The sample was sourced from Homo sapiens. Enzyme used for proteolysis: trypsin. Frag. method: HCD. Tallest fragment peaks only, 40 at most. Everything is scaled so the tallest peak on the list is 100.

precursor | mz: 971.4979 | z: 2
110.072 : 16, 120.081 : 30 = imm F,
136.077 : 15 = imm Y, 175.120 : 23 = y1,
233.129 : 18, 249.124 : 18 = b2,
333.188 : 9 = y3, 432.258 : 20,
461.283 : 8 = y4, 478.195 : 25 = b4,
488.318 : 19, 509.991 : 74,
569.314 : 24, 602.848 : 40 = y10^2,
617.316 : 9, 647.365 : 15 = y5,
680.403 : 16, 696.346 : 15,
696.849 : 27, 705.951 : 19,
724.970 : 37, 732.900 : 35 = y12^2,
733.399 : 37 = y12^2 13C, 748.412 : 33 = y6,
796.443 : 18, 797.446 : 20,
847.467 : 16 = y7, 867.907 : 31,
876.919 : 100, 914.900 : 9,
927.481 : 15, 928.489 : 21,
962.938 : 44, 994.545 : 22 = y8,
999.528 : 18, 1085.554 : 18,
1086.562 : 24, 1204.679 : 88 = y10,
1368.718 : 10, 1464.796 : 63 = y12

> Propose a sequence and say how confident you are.
1) FTNDPYPLFVTWKTGR [0.99]

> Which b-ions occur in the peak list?
b2 and b4.

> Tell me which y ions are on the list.
y1, y3, y4, y5, y6, y7, y8, y10 and y12.